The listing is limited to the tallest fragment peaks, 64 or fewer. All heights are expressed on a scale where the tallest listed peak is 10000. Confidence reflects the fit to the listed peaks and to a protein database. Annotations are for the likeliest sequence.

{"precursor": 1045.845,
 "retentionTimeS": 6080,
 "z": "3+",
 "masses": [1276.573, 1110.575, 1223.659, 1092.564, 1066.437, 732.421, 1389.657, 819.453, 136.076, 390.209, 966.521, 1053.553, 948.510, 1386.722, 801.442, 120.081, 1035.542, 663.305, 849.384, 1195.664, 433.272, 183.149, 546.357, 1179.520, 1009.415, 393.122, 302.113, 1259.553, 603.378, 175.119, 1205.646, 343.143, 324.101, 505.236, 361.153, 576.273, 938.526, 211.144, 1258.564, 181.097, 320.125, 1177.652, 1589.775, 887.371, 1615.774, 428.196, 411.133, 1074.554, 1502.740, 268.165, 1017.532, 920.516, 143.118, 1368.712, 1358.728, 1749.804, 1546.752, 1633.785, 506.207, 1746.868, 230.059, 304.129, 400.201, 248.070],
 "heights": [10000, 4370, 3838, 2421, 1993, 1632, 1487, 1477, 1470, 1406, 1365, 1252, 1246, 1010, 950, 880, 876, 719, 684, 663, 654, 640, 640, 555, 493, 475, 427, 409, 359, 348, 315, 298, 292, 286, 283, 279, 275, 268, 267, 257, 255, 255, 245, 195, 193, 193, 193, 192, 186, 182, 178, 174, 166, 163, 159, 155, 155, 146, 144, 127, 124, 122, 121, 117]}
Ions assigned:
ion	m/z
y1 +R	175.119
y3 +SQ	390.209
y4 +D	505.236
y5 +A	576.273
y6 +S	663.305
y7 +W	849.384
y8 +C[+57.0215]	1009.415
y9 +G	1066.437
y10 +L	1179.520
y11 +P	1276.573
y12 +L	1389.657
y13 +L	1502.740
y14 +S	1589.775
y15 +C[+57.0215]	1749.804
b1 +[+304.2071]-Q	433.272
b2 +L	546.357
b3 +G	603.378
b4 +E	732.421
b5 +S	819.453
b6 +F	966.521
b7 +S	1053.553
b8 +G	1110.575
b9 +I	1223.659
b10 +Y	1386.722
b11 +C[+57.0215]	1546.752
b12 +S	1633.785
b13 +L	1746.868
y11-H2O	1258.564
y11-NH3	1259.553
b5-H2O	801.442
b6-H2O	948.510
b7-H2O	1035.542
b8-H2O	1092.564
b9-H2O	1205.646
b10-H2O	1368.712
b12-H2O	1615.774
a6	938.526
a9	1195.664
a10	1358.728
internal LP-CO	183.149
internal LP	211.144
internal C[+57.0215]S-H2O	230.059
internal C[+57.0215]S	248.070
internal PLG	268.165
internal YC[+57.0215]	324.101
internal C[+57.0215]SL-H2O	343.143
internal C[+57.0215]SL	361.153
internal YC[+57.0215]S-H2O	393.122
internal YC[+57.0215]S	411.133
internal PLGC[+57.0215]	428.196
imm(F)	120.081
imm(Y)	136.076
ID: [+304.2071]-QLGESFSGIYC[+57.0215]SLLPLGC[+57.0215]WSADSQR [0.99]
Modified residues: a TMTpro tag on the N-terminus, carbamidomethylation on C11 and carbamidomethylation on C18; Molecular formula: C131[13C]7H212N34[15N]2O43S2; Matched intensity: 95%; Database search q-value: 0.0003; Observed mass: 3134.513 Da; Residues whose order the peaks leave open: S23-Q24

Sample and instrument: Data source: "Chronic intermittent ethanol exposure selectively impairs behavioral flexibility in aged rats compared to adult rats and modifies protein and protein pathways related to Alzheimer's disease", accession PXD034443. Biological source: Rattus norvegicus. The sample was digested using trypsin. Run on Q Exactive HF.